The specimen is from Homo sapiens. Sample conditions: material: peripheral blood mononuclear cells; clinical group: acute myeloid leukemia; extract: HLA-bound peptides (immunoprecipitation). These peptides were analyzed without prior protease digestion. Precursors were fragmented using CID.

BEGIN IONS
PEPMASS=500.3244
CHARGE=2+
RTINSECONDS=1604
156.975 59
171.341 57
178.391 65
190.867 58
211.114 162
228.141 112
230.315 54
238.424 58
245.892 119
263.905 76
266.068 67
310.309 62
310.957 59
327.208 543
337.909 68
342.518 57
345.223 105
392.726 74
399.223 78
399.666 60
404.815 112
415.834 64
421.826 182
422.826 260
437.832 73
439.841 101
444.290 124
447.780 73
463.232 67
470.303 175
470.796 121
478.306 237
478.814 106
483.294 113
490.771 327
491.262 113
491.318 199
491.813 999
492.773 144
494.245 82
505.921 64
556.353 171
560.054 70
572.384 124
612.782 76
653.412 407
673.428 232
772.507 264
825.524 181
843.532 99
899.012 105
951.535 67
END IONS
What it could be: {"ARVTKVLGR": 0.99}
Molecular formula: C43H82N16O11; Monoisotopic mass: 998.6349 Da; Precursor error: -0.7 ppm; Bonds covered: 6 of 8; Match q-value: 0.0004; Species: Homo sapiens; Order not fixed by the main ion series: A1-R2, L7-G8
Peaks accounted for: 345.22 = y3 | 444.29 = y4 | 572.38 = y5 | 673.43 = y6 | 772.51 = y7 | 228.14 = b2 | 327.21 = b3 | 556.35 = b5 | 825.52 = b8 | 211.11 = b2-17 | 491.32 = precursor-18(2+) | 491.81 = precursor-17(2+)